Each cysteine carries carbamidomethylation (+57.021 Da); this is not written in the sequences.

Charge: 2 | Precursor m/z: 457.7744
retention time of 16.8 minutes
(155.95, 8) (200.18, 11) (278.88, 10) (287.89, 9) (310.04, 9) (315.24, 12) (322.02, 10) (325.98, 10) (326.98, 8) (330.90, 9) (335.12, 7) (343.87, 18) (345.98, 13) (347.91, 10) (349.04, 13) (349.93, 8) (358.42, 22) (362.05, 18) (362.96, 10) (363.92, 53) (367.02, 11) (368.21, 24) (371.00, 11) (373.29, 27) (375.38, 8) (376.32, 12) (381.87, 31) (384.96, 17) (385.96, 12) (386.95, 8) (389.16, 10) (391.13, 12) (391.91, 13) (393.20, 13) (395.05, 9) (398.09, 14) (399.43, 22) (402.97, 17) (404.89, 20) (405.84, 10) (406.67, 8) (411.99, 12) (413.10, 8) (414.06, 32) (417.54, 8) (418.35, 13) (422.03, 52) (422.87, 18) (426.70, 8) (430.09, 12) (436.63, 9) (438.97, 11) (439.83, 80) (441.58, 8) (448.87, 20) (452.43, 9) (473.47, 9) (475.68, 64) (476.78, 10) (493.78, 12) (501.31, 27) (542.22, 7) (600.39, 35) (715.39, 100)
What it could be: {"AKDVKPTR": 0.99}
Molecular formula: C39H71N13O12 | Precursor error: -0.3 ppm | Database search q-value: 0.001 | Residues the ladder does not order: A1-K2, P6-R8
Explained peaks: y3 (373.29), y4 (501.31), y5 (600.39), y6 (715.39), b2 (200.18), b3 (315.24), b5 (542.22), precursor-18^2+ (448.87)

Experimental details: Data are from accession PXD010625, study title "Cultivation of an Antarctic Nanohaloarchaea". Conditions of this sample: run type: fraction series; organism: Candidatus Nanohaloarchaeum antarcticus with Halorubrum lacusprofundi (enrichment co-culture); material: cells (whole cell protein extract); extract: SDS-PAGE gel slice, in-gel trypsin digest; fraction: gel slice below 52 kDa. Protein cleavage by trypsin. Recorded on Orbitrap Fusion Lumos. Fragments were measured at unit resolution, so match them within 0.5 m/z.